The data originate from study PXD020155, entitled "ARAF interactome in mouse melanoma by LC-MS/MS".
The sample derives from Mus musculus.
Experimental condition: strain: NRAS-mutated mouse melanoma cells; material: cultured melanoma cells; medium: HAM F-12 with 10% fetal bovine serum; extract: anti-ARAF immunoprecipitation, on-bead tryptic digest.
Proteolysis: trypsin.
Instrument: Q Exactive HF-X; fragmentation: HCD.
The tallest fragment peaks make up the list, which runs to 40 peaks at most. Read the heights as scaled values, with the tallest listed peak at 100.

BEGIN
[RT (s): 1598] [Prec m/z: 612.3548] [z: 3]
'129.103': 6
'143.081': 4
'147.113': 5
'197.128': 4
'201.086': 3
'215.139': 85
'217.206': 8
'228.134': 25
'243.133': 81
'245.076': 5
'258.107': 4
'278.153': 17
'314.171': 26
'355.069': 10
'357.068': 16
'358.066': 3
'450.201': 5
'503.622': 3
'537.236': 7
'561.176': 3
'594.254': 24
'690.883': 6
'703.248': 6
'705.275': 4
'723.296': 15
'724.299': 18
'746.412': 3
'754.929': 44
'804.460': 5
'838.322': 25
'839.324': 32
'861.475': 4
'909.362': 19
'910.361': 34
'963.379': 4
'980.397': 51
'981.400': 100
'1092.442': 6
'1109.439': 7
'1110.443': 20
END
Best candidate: LNVPTTKPRPGLREEK, highly likely, 90%
Mods: none
Explained intensity: 12%
Protein match: Ubinuclein-2 (Ubn2, Q80WC1)
Position in protein: 759-774
Species: Mus musculus
Identified fragments:
147.113  y1 +K
754.929  y13 2+
503.622  y13 3+
804.460  y14 2+ +V
228.134  b2 +LN
129.103  y1-H2O
746.412  y13-NH3 2+